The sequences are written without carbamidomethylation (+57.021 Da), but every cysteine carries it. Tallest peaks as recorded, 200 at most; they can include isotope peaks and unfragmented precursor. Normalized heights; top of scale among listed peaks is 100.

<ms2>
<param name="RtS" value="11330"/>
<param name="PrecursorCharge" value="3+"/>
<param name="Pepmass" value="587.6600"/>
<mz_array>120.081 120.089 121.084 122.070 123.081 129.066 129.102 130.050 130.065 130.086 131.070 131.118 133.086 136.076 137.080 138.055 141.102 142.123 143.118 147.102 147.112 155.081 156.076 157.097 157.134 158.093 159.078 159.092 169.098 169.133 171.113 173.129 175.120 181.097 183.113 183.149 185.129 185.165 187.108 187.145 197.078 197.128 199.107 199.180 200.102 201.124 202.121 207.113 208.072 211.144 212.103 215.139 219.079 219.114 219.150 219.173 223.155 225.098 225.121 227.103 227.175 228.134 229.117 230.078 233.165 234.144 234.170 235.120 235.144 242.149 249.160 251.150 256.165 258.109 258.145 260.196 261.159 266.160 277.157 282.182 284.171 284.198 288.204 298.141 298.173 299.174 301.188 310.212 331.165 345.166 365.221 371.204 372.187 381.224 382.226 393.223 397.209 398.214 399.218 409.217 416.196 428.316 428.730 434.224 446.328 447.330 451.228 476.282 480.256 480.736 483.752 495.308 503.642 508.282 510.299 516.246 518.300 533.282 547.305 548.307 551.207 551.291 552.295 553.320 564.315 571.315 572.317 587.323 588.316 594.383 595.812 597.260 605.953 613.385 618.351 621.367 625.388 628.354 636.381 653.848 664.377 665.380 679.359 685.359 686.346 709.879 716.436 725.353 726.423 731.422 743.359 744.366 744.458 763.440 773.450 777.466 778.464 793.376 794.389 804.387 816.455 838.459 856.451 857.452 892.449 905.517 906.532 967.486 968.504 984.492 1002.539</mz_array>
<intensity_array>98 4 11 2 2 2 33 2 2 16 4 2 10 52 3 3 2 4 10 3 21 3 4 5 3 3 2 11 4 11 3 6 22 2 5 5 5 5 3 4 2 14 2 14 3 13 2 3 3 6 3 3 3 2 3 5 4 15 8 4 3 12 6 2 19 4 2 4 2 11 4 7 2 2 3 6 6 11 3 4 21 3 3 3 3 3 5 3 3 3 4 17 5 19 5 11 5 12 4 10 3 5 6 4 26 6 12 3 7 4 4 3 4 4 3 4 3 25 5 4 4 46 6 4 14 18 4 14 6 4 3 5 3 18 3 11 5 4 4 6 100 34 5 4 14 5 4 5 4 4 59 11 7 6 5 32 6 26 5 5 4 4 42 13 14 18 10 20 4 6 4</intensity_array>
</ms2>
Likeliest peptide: [Carbamyl]-LVHSALIQLGDSLSHK
Conf.: 99%
Mods: carbamylation on the N-terminus | Chemical formula: C77H129N23O24 | Theoretical neutral mass: 1759.9581 Da | Precursor error: +0.0 ppm | Intensity explained: 46% | From protein: Cytoplasmic dynein 2 intermediate chain 1 (DYNC2I1, Q8WVS4) | Location: 838-853
What each peak is: 147.112 y1, 284.171 y2, 371.204 y3, 571.315 y5, 686.346 y6, 743.359 y7, 372.187 y7++, 856.451 y8, 428.730 y8++, 157.097 b1, 256.165 b2, 393.223 b3, 480.256 b4, 551.291 b5, 664.377 b6, 777.466 b7, 905.517 b8, 130.086 y1-NH3, 266.160 y2-H2O, 277.157 y5-H2O++, 725.353 y7-H2O, 967.486 y9-NH3, 483.752 y9-H2O++, 533.282 b5-H2O, 129.102 a1, 636.381 a6, 143.118 internal LG-CO, 157.134 internal AL-CO, 159.078 internal SA, 171.113 internal LG, 173.129 internal SL-CO, 183.113 internal SL-H2O, 185.129 internal AL, 199.180 internal LI-CO, 201.124 internal SL, 225.098 internal HS, 227.175 internal LI, 242.149 internal IQ, 409.217 internal HSAL, 552.295 b5 M+1, 572.317 y5 M+1, 665.380 b6 M+1, 744.366 y7 M+1, 778.464 b7 M+1, 857.452 y8 M+1

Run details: This sample is of Homo sapiens origin. Experimental condition: run type: fraction series; strain: HEK293; material: cells; dose: 250 µg peptide; fraction: 06. The digesting enzyme was trypsin. Fragmented using HCD.